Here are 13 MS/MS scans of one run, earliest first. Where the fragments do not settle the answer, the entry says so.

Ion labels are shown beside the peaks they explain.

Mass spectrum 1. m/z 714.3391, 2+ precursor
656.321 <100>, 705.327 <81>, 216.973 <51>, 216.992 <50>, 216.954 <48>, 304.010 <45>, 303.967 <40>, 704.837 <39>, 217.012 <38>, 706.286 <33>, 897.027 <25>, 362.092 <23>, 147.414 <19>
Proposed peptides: none found

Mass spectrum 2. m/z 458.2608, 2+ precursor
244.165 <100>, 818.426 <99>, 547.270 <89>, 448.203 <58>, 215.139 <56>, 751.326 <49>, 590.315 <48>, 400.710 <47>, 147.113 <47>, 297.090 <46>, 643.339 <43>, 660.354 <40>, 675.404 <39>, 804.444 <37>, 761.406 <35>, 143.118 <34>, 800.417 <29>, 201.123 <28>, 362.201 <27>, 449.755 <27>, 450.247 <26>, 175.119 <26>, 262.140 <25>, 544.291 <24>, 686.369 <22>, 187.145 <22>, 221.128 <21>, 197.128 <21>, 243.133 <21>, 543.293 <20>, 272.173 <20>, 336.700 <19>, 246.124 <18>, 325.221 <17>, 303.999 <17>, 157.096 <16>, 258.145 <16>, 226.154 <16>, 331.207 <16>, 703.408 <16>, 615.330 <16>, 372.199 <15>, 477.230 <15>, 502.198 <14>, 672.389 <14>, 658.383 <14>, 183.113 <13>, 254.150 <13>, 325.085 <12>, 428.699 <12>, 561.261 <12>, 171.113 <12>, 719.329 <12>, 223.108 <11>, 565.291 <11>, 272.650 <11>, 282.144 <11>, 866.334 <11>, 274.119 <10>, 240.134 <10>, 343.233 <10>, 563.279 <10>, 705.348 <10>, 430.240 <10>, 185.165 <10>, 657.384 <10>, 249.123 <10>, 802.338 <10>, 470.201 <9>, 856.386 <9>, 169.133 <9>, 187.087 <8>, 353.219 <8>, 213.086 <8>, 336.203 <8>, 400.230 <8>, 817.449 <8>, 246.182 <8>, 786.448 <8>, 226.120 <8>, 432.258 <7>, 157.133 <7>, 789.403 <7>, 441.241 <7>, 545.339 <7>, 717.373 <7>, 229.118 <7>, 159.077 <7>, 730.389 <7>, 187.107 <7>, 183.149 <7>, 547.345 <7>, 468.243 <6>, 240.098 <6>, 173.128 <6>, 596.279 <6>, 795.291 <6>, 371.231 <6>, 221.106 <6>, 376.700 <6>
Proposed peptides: no peptide assigned

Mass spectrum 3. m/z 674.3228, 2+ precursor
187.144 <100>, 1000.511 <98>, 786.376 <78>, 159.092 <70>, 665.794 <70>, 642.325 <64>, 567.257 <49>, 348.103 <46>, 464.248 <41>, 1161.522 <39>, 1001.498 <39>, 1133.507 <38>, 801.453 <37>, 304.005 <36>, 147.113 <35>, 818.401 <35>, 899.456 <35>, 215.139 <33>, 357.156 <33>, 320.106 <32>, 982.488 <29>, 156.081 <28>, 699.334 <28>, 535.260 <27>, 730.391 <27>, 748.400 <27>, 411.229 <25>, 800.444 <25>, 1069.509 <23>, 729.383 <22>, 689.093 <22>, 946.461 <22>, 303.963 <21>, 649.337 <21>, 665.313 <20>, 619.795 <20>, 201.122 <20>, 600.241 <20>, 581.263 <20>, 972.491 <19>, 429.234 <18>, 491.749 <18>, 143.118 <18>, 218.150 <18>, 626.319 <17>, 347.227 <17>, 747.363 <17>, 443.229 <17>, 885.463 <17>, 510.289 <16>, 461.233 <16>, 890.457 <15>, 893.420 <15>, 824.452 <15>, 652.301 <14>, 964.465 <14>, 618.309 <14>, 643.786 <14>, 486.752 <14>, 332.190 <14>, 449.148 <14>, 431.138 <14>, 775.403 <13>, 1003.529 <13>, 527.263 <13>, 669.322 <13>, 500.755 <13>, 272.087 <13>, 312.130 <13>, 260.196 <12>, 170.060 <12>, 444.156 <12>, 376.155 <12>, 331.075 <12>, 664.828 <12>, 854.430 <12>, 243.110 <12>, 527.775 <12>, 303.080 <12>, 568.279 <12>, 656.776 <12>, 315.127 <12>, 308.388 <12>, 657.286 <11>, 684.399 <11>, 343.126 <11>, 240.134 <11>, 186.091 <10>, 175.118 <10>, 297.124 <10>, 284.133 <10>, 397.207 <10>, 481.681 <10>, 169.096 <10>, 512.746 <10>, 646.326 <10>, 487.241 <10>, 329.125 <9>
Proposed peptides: unassigned

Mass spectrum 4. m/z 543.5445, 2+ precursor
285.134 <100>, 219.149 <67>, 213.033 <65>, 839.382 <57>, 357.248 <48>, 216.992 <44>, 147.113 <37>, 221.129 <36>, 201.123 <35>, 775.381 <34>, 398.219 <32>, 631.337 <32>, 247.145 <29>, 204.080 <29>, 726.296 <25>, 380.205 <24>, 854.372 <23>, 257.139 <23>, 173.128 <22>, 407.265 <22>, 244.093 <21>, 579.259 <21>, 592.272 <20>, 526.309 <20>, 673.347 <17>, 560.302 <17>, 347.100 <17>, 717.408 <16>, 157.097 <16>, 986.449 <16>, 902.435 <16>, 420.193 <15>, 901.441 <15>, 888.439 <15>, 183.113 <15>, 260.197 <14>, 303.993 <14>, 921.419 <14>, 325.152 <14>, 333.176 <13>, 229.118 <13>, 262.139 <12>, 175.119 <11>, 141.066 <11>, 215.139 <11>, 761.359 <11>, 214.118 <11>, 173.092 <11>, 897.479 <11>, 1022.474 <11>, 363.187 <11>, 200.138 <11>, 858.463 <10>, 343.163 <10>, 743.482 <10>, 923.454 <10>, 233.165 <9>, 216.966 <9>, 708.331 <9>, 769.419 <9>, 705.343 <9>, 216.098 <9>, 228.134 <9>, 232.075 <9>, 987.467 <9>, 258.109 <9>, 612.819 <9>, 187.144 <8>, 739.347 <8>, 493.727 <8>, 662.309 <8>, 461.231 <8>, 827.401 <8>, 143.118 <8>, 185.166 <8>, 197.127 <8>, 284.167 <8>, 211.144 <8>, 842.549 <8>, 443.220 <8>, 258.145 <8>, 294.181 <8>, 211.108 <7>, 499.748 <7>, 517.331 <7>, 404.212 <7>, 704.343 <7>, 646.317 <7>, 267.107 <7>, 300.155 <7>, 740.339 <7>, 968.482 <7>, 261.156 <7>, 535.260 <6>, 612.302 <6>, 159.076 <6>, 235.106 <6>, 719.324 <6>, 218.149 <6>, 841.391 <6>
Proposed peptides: not identified
A peptide near this m/z would explain some peaks: C[Carbamidomethyl]ADFGMAADK [z=2] - y1 147.113, b2 232.075, y2 262.139, y3 333.176, b3 347.100, y4 404.212, y6 592.272, y7 739.347, y8 854.372

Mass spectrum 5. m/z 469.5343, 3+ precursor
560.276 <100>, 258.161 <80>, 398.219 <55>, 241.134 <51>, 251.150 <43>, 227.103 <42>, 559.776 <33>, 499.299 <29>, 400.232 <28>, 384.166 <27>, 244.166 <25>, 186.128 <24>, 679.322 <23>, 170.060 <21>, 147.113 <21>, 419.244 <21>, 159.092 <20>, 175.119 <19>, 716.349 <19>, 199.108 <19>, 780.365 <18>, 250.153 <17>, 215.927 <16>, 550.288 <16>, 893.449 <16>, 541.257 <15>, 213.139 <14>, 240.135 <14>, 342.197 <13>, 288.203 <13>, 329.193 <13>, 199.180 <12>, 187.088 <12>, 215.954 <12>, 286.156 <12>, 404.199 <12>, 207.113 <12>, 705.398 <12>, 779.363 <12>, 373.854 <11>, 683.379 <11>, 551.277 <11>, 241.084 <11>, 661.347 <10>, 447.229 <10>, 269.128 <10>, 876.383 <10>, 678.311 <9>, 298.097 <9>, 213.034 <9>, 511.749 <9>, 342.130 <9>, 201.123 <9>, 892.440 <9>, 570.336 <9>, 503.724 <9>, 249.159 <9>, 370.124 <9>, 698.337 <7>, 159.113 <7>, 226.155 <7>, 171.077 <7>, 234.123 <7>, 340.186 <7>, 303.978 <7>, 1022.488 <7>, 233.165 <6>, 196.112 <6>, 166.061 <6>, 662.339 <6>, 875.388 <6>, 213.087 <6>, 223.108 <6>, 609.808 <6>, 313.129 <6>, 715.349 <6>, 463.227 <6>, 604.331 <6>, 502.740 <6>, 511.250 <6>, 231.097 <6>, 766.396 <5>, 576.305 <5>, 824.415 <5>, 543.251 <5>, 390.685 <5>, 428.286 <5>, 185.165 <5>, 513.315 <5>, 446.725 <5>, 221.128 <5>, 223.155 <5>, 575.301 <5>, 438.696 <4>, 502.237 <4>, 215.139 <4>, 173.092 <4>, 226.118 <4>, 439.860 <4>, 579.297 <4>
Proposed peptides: not identified
A peptide near this m/z would explain some peaks: WVPEITHHC[Carbamidomethyl]PK [z=3] - y1 147.113, y2 244.166, b2 286.156, y3 404.199, y4 541.257, y5 678.311, y6 779.363, y7 892.440

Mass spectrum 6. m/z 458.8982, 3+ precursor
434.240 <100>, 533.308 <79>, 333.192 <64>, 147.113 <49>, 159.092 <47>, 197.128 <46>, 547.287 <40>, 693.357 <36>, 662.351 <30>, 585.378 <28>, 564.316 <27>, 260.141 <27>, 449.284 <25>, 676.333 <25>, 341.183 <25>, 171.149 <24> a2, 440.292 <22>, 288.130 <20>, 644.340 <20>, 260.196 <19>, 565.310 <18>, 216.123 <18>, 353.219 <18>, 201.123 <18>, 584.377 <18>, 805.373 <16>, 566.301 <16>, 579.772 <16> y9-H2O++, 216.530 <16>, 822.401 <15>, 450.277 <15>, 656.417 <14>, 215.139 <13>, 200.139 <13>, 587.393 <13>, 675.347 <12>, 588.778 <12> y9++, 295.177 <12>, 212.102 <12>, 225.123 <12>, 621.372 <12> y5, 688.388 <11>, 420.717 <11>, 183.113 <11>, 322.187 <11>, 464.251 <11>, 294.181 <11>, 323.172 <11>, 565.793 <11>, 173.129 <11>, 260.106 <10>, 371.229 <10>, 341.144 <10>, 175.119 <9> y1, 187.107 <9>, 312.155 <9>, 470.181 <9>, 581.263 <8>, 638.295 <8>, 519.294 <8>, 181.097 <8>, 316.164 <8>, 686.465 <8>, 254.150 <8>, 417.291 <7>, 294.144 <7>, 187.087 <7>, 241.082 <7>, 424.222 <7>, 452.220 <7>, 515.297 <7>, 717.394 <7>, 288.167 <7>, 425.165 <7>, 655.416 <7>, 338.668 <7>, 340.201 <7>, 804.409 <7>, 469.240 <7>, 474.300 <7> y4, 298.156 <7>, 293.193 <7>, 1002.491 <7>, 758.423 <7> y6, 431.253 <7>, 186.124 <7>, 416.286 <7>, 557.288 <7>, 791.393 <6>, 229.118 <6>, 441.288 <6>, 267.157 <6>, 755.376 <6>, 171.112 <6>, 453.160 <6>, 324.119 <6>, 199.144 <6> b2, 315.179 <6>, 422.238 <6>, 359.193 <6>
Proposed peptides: {"VVEEC[Carbamidomethyl]HFTVVR": "35%", "something unlisted": "65%"}

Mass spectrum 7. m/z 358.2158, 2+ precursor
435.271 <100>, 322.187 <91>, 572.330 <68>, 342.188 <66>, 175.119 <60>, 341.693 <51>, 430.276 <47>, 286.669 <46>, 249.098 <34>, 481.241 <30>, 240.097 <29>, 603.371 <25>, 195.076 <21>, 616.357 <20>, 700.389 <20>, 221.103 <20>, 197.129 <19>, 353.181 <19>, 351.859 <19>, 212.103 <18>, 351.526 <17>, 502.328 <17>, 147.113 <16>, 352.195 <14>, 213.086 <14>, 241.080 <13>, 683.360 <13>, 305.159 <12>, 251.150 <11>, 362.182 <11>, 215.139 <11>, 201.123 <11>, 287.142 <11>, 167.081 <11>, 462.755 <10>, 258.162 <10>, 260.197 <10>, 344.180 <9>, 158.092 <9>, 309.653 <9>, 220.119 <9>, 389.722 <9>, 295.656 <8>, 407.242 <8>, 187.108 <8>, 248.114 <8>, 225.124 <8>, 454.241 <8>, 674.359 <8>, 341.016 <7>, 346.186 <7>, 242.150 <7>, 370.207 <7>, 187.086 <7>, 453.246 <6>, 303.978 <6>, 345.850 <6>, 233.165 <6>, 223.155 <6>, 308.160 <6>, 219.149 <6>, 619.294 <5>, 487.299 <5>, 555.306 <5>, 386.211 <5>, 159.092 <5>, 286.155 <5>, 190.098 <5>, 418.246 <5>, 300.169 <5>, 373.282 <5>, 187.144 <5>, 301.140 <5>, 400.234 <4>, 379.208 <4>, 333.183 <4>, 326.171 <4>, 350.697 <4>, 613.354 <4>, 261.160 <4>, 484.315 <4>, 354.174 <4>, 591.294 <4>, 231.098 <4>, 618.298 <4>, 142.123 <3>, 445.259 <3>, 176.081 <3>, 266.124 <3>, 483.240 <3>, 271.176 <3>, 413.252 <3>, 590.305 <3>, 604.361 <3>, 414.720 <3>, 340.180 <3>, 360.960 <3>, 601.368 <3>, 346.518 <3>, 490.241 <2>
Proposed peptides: unassigned

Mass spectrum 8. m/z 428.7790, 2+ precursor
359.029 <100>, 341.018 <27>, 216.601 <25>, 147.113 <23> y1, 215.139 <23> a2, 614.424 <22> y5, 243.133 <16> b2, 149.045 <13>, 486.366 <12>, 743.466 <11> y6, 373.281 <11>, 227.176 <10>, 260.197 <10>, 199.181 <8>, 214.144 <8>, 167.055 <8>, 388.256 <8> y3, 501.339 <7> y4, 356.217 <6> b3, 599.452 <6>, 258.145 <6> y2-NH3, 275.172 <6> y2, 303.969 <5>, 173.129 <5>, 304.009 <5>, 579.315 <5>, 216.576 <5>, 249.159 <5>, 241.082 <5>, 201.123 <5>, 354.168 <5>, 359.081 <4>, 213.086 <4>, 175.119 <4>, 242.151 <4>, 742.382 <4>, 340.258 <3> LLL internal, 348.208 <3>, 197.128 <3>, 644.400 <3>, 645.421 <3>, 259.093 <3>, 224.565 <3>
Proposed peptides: {"LELLLQK": "90%"}
Mods: none
Molecular formula: C40H73N9O11
Precursor mass error: +0.6 ppm
Share of listed intensity explained: 29%
Cleavages seen: 6 of 6

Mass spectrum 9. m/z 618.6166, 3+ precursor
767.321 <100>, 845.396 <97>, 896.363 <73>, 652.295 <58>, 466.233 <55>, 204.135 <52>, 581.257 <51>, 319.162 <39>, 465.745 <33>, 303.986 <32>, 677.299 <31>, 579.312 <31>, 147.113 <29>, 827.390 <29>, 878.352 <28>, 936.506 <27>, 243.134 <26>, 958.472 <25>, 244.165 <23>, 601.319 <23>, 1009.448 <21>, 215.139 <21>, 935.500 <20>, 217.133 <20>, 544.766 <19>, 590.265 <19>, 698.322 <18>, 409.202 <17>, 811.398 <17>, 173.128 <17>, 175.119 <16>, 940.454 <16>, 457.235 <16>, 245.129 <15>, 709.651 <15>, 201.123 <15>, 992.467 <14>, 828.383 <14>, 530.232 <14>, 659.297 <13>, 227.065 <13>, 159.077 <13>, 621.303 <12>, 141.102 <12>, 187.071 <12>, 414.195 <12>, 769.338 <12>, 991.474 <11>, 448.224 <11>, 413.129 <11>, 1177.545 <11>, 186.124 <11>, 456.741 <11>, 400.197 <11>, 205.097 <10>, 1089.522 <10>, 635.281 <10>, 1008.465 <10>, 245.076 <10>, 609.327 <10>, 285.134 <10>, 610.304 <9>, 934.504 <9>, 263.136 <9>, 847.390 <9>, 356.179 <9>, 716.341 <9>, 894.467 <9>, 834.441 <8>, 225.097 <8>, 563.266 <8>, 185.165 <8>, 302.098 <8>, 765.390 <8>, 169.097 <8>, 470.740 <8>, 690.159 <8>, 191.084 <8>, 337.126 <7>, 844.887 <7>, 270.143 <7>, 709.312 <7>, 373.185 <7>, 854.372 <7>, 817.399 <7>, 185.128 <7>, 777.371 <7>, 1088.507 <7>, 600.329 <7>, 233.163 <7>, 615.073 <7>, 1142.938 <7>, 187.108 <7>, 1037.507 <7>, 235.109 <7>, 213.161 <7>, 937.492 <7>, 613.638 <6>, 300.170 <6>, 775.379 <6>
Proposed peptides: unknown

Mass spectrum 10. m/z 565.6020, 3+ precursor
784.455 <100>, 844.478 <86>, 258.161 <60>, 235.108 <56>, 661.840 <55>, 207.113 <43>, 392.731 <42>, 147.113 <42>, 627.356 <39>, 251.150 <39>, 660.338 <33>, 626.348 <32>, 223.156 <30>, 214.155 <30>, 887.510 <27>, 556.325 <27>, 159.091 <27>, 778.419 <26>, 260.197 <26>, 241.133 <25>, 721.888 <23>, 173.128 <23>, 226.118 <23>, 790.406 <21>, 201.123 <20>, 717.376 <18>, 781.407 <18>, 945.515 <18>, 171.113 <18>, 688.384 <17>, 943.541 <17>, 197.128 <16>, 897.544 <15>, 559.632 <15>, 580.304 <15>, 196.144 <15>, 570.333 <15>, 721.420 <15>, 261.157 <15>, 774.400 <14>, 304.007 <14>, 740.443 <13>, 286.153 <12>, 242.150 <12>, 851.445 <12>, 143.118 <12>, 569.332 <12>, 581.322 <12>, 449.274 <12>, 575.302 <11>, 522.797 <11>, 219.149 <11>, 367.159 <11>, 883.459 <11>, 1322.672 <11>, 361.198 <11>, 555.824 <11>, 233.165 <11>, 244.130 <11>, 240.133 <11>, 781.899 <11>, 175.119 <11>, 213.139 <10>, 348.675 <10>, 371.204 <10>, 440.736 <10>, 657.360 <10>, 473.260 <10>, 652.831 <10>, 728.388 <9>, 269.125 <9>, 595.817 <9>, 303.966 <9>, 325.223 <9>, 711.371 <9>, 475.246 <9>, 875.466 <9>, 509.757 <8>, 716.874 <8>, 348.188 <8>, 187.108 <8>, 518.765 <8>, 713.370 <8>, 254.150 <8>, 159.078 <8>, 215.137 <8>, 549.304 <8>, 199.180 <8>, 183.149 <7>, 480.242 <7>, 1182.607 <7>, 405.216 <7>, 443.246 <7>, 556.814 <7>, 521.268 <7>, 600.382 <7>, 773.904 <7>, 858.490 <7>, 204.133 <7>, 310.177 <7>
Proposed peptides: no reliable match

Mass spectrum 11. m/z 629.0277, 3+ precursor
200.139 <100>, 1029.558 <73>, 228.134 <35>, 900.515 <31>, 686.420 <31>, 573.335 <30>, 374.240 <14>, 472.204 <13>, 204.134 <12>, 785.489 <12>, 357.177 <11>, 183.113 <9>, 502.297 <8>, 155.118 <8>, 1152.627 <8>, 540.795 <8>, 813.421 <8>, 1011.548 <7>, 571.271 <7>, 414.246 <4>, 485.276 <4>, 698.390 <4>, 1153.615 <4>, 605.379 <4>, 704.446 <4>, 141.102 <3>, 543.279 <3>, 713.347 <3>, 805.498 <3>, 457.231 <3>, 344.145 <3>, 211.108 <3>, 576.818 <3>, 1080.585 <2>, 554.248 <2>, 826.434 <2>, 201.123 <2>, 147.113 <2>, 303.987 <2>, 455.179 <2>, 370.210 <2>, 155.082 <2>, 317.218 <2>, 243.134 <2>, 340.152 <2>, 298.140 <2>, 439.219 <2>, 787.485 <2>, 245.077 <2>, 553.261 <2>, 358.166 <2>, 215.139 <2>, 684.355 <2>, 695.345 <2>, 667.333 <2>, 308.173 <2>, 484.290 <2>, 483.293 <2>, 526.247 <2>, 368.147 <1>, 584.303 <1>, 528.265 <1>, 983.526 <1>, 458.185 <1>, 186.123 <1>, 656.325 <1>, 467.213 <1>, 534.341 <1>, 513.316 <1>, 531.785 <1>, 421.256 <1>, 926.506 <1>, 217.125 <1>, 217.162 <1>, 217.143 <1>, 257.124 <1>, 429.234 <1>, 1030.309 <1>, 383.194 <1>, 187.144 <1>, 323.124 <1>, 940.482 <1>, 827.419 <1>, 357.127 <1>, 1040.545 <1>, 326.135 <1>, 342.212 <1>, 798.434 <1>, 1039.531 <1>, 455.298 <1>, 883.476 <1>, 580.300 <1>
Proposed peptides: unassigned
A peptide near this m/z would explain some peaks: NIEDVIAQGIGK [z=2] - y1 147.113, y2 204.134, b2 228.134, y3 317.218, b3 357.177, y4 374.240, b4 472.204, y5 502.297, b5 571.271, y6 573.335, b6 684.355, y7 686.420, y8 785.489, y9 900.515, y10 1029.558

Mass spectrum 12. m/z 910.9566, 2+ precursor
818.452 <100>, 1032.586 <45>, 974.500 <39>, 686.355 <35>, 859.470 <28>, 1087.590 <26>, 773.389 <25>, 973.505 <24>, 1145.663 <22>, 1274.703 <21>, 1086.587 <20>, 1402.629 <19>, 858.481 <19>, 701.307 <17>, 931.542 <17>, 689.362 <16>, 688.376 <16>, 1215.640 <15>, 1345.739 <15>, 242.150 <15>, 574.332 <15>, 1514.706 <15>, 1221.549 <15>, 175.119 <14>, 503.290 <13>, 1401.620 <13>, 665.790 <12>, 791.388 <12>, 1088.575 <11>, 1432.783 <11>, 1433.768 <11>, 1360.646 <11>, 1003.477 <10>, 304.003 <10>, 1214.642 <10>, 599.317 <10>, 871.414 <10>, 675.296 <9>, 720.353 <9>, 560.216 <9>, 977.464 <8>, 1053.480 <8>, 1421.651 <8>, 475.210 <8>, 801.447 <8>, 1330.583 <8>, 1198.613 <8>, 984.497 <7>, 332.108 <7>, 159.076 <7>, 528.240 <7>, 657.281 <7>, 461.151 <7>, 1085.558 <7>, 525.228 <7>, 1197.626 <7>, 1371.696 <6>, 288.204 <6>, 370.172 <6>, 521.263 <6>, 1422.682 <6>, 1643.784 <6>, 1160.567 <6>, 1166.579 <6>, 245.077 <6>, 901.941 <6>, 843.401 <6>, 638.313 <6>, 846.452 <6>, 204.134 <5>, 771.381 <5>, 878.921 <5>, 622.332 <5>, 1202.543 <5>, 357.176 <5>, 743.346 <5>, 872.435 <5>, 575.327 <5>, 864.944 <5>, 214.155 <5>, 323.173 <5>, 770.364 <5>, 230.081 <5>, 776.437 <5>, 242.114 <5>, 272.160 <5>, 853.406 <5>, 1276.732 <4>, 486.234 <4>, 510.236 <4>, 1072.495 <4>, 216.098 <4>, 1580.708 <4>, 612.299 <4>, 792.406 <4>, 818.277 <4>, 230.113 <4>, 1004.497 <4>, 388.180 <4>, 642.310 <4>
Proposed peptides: unknown
A peptide near this m/z would explain some peaks: SATQSAEITIPVTFQAR [z=2] - b2 159.076, y1 175.119, b4 388.180, y5 622.332, b7 675.296, y7 818.452, y8 931.542, y9 1032.586, y10 1145.663, y11 1274.703, y12 1345.739, y13 1432.783

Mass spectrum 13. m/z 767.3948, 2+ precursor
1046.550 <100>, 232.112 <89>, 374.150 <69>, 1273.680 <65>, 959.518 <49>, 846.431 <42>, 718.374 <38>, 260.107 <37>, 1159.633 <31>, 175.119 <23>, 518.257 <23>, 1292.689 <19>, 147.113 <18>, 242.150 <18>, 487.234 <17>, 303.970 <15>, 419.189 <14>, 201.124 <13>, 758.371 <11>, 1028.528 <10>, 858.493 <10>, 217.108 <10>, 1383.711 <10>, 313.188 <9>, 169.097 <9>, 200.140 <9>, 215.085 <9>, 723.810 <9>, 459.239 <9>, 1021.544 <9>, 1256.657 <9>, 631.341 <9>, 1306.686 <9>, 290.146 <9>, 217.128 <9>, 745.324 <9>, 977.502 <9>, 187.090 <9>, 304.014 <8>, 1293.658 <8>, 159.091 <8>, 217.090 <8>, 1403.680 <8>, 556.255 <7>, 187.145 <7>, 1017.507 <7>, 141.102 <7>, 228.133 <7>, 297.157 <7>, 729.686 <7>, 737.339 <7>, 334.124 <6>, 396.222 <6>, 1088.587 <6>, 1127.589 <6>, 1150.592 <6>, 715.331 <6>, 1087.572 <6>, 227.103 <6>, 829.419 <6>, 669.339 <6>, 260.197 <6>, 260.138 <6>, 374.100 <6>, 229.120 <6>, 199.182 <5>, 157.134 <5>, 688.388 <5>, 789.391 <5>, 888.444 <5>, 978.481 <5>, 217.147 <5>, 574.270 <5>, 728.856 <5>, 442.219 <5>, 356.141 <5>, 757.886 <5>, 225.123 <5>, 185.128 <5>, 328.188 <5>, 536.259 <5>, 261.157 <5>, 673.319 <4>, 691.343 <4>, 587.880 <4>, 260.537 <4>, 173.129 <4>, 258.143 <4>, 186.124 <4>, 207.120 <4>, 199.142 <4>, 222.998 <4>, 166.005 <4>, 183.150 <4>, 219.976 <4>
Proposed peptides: no reliable match

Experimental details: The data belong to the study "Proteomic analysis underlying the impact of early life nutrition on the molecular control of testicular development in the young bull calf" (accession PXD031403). The sample comes from Bos taurus. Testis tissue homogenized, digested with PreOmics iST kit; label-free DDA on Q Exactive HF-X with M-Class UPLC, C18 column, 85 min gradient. Sample details: material: testes parenchyma. The proteins underwent trypsin digestion. Fragmentation = HCD.